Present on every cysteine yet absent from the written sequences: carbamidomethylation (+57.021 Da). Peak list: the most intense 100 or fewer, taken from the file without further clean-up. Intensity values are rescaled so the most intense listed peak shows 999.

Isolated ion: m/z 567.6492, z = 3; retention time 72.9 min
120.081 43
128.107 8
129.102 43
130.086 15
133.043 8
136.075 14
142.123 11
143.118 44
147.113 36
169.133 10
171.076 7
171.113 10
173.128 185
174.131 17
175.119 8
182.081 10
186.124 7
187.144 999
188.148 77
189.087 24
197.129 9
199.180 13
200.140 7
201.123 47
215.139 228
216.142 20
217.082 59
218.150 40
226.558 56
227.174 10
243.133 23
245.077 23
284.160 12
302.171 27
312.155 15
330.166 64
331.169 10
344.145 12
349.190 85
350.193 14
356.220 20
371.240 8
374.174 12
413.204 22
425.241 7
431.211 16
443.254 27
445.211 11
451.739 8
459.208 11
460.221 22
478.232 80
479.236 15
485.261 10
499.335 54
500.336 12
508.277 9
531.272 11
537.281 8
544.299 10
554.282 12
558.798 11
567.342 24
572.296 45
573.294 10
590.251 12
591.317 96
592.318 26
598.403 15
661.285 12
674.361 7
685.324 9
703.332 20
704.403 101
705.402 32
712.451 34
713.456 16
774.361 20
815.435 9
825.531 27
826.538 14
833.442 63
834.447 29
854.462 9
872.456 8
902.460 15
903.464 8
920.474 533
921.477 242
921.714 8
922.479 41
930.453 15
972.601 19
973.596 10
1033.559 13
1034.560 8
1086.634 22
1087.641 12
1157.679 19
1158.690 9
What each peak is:
ion	m/z
y(1)	147.11
y(4)	499.34
y(5)	598.40
y(6)	712.45
y(7)	825.53
y(8)	972.60
y(9)	1086.63
y(10)	1157.68
b(2)	201.12
b(3)	330.17
y(1)-H2O	129.10
y(1)-NH3	130.09
b(3)-H2O	312.16
a(2)	173.13
a(3)	302.17
imm. F	120.08
a(2) 13C	174.13
b(3) 13C	331.17
y(4) 13C	500.34
y(6) 13C	713.46
y(7) 13C	826.54
y(8) 13C	973.60
y(9) 13C	1087.64
y(10) 13C	1158.69
Putative peptide: TVEDVANFLNVPVRK (near certain, 99%)
Elemental formula: C76H125N21O23
Precursor mass error: +0.0 ppm
Intensity explained: 17%
Backbone bonds with an ion: 10 of 14
Protein match: Proline--tRNA ligase (proS, H9UAR4)
Location: 261-275
Taxon: Fervidobacterium pennivorans
Neutral mass: 1699.926 Da
Order taken from the database: T1-V2, D4-V5, P12-R14
Apparently also in the isolation window: TLSEIIEMAK [z=2] - b(2) 215.14, y(2) 218.15, y(3) 349.19, b(4) 431.21, y(4) 478.23, b(5) 544.30, y(5) 591.32, y(6) 704.40, y(7) 833.44, y(8) 920.47, y(9) 1033.56

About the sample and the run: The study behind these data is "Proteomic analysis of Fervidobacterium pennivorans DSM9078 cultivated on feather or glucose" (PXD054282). Biological source: Fervidobacterium pennivorans DSM 9078. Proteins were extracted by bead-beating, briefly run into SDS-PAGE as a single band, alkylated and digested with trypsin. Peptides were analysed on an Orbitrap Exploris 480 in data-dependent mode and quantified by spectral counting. Proteins were cut into peptides with trypsin. Acquired on Orbitrap Exploris 480.